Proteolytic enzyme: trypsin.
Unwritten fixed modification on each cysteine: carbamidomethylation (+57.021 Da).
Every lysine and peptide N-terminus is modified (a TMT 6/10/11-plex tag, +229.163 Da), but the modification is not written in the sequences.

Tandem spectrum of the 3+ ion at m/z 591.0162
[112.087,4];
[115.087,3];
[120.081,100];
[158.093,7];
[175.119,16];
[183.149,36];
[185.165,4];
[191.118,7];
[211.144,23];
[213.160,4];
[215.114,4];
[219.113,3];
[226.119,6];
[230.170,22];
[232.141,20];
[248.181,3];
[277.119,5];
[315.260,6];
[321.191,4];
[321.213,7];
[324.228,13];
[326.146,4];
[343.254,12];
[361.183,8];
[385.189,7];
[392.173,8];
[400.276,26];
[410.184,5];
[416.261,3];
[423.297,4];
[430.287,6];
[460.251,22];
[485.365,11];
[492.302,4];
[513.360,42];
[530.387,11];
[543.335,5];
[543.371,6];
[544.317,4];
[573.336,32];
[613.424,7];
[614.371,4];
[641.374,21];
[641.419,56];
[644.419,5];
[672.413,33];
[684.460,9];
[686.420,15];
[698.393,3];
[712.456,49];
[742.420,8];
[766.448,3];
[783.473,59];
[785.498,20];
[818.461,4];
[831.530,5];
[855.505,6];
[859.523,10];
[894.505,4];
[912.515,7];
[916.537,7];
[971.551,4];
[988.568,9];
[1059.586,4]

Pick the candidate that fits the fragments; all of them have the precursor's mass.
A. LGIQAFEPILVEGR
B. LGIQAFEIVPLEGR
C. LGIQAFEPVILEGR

A

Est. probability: 0.99
Peak assignments: y1 (175.12) | y2 (232.14) | y3 (361.18) | y4 (460.25) | y5 (573.34) | y6 (686.42) | y7 (783.47) | y8 (912.52) | y9 (1059.59) | b1 (343.25) | b2 (400.28) | b3 (513.36) | b4 (641.42) | b5 (712.46) | b6 (859.52) | b7 (988.57) | y1-NH3 (158.09) | y2-NH3 (215.11) | y7-NH3 (766.45) | y8-H2O (894.51) | a1 (315.26) | a3 (485.37) | a4 (613.42) | a5 (684.46) | a6 (831.53) | int(PI-CO) (183.15) | int(LV-CO) (185.17) | int(AF-CO) (191.12) | int(PI) (211.14) | int(LV) (213.16) | int(AF) (219.11) | int(FE) (277.12) | int(PIL) (324.23) | int(PILV) (423.30) | imm. R-NH3 (112.09) | imm. F (120.08) | cleaved tag (230.17)